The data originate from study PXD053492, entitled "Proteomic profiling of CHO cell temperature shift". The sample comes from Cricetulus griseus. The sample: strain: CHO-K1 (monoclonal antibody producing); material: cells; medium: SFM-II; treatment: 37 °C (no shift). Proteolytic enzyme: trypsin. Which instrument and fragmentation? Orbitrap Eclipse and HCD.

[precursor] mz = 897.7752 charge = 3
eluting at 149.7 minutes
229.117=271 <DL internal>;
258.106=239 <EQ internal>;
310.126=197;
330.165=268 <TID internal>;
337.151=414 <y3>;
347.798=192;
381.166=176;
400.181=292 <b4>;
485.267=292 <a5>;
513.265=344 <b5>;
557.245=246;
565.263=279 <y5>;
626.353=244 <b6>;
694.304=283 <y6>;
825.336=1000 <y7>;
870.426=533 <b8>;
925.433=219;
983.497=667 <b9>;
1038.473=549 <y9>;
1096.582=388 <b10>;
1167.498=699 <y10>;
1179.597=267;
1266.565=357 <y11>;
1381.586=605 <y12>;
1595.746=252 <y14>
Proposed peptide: AAEQILEDLITIDVENVMEDICSK
Posterior probability: 99%
Formula: C114H191N27O43S2; Error: +0.3 ppm; Intensity explained: 86%; Cleavages seen: 14 of 23; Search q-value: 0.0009; Neutral mass: 2690.304 Da